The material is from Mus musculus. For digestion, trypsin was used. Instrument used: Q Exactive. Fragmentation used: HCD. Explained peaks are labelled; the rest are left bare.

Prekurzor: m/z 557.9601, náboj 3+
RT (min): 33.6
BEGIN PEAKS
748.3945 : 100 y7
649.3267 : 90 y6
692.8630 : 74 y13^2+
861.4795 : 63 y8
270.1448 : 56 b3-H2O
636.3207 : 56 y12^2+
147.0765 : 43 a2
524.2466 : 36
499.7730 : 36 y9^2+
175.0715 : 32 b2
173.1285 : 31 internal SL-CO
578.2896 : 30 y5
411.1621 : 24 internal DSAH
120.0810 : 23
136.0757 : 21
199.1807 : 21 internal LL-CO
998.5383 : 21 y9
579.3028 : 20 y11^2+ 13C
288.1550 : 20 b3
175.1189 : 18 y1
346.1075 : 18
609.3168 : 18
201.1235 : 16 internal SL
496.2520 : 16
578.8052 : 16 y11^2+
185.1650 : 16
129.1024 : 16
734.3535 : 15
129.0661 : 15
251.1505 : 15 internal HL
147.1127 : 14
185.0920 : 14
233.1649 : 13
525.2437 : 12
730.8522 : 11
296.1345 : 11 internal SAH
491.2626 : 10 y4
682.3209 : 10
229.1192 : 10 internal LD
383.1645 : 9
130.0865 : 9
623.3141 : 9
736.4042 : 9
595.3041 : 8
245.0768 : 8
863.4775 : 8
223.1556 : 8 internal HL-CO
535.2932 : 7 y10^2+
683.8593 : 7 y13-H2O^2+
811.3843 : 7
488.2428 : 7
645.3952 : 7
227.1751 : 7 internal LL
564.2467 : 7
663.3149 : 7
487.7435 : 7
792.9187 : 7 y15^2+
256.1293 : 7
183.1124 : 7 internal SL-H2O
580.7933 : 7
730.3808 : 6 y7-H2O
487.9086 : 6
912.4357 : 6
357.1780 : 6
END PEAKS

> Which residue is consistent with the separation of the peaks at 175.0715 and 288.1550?
The separation is 113.0835, consistent with leucine or isoleucine (L/I) at residue mass 113.0841.

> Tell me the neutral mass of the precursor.
Result 1670.858 Da; calc: (m/z − 1.00728) × 3.

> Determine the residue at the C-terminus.
Arginine (R).

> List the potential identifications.
* SSLLDSAHLVASSTQR (confident, 99%)

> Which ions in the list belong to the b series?
b2 and b3.

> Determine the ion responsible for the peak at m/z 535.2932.
The ion at m/z 535.2932 is y10^2+, corresponding to the last 10 residues (AHLVASSTQR), charge 2+.

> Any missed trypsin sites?
No missed cleavages.

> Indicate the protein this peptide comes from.
AP-3 complex subunit delta-1 (Ap3d1, O54774), residues 460 to 475.